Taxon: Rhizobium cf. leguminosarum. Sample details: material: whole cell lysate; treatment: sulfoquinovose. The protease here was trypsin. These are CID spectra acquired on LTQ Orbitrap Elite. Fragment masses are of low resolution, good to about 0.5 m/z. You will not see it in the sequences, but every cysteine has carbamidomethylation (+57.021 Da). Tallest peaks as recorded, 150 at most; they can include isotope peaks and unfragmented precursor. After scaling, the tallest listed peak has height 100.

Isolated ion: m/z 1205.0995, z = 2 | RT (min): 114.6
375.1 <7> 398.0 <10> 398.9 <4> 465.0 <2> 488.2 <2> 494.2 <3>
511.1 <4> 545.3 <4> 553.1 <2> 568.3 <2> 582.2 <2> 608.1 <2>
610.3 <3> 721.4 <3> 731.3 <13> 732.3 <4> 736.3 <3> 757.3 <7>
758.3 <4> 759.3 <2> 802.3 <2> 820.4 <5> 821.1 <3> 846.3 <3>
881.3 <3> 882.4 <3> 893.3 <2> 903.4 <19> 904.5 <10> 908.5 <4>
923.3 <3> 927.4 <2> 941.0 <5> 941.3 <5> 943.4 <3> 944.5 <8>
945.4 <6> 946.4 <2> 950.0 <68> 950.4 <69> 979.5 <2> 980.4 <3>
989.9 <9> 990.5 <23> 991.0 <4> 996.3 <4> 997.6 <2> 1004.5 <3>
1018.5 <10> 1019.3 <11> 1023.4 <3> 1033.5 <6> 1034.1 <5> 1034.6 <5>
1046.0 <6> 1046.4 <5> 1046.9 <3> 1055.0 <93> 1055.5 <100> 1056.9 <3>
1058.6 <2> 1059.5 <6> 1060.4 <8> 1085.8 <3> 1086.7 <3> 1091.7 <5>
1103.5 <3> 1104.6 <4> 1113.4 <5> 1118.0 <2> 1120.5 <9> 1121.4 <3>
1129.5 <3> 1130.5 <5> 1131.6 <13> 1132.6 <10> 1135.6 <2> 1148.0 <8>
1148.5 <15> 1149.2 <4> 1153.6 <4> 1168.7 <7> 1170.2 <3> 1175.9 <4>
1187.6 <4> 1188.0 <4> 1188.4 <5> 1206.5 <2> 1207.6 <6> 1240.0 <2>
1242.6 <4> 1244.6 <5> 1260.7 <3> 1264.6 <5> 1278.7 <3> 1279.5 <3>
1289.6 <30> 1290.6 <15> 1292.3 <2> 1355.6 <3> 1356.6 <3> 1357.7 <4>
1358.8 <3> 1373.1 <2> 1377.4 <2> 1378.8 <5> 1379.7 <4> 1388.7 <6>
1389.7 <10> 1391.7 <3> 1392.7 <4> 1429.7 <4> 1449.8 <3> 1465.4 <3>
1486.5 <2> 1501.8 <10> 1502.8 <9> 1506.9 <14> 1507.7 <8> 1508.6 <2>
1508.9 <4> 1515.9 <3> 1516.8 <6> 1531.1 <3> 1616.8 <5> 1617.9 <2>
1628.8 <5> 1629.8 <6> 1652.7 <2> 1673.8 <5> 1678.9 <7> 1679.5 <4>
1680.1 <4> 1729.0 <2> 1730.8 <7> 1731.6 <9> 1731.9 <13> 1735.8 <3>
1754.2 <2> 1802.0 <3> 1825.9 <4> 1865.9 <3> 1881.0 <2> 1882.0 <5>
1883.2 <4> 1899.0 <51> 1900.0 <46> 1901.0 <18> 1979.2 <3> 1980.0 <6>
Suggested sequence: NWPIPAGGDLVSALDGDWGIVEK (prob. 0.45); else NWPLPAGGDLVSALDGDWGIVEK (prob. 0.45)
The I/L forms fit the peaks equally well.
Precursor neutral mass: 2408.184 Da
Annotation for the first candidate: 398.0: b3; 398.9: b3 isotope; 494.2: b4-NH3; 545.3: y5; 731.3: y6; 732.3: y6 isotope; 903.4: y8; 904.5: y8 isotope; 908.5: b9; 950.4: y19(2+); 1004.5: b10-NH3; 1018.5: y9; 1055.5: y21(2+); 1103.5: b11-NH3; 1120.5: b11; 1121.4: b11 isotope; 1131.6: y10; 1132.6: y10 isotope; 1148.5: y22(2+); 1207.6: b12; 1260.7: b13-H2O; 1278.7: b13; 1279.5: b13 isotope; 1289.6: y12; 1290.6: y12 isotope; 1388.7: y13; 1391.7: b14; 1501.8: y14; 1502.8: y14 isotope; 1506.9: b15; 1507.7: b15 isotope; 1616.8: y15; 1617.9: y15 isotope; 1673.8: y16; 1678.9: b17; 1730.8: y17; 1731.6: y17 isotope; 1802.0: y18; 1881.0: y19-H2O; 1899.0: y19; 1900.0: y19 isotope